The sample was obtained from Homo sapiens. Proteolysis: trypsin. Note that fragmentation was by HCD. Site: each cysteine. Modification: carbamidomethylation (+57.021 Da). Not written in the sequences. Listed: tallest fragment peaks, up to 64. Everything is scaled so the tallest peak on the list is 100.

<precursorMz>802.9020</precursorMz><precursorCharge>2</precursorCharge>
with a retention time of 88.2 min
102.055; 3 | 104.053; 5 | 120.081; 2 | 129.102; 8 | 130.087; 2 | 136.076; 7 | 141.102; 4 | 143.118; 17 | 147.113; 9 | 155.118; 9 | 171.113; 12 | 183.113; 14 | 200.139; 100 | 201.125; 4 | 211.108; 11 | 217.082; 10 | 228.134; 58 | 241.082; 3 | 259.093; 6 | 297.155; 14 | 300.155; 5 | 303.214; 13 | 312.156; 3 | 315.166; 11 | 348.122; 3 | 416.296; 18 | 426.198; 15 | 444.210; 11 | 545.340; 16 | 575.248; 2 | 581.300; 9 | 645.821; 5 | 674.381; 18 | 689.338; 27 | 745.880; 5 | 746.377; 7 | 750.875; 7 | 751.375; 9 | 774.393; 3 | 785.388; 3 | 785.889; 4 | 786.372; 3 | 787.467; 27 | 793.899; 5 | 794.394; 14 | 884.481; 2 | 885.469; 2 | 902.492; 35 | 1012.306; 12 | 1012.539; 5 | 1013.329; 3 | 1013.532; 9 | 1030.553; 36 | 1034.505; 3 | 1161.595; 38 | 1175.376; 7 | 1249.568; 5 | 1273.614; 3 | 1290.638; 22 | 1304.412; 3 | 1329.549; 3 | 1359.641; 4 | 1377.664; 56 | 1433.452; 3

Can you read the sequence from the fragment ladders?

Precursor record: m/z 802.9020 | charge 2+ | neutral mass 1603.789 Da.

Series: y; read from: C-terminus; start: water plus a proton (19.018):
y1 147.113: +128.095 = K
y2 303.214: +156.101 = R
y3 416.296: +113.082 = L/I
y4 545.340: +129.044 = E
y5 674.381: +129.041 = E
y6 787.467: +113.086 = L/I
y7 902.492: +115.025 = D
y8 1030.553: +128.061 = Q
y9 1161.595: +131.042 = M
y10 1290.638: +129.043 = E
y11 1377.664: +87.026 = S
MH+ minus the last y ion: 227.13 = a gap consistent with A + R, or L/I + N, or Q + V

b series, read from the N-terminus, beginning at a proton (1.007):
b2 228.134: +227.127 = a gap consistent with A + R, or L/I + N, or Q + V
b3 315.166: +87.032 = S
b4 444.210: +129.044 = E
b5 575.248: +131.038 = M

So far the sequence reads (227.127 Da)SEMQDLEELRK, with masses in place of the unread parts. L stands for leucine or isoleucine, which have the same mass.

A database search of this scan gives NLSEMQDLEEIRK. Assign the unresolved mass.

Gap 227.127 -> NL (227.127)
The whole peptide comes to 1603.788 Da, against 1603.789 measured.

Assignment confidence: 99%
Ions assigned:
mz,ion
102.055,E immonium
104.053,M immonium
129.102,y1-H2O
130.087,y1-NH3
147.113,y1
183.113,int LS-H2O
200.139,a2
201.125,int LS
211.108,b2-NH3
217.082,int SE
228.134,b2
241.082,int EE-H2O
259.093,int EE
297.155,b3-H2O
303.214,y2
315.166,b3
348.122,int SEM
416.296,y3
426.198,b4-H2O
444.210,b4
545.340,y4
575.248,b5
581.300,y9(2+)
645.821,y10(2+)
674.381,y5
689.338,y11(2+)
745.880,y12(2+)
746.377,y12(2+) M+1
787.467,y6
793.899,parent-H2O(2+)
794.394,parent-NH3(2+)
884.481,y7-H2O
885.469,y7-NH3
902.492,y7
1012.539,y8-H2O
1013.532,y8-NH3
1030.553,y8
1161.595,y9
1273.614,y10-NH3
1290.638,y10
1377.664,y11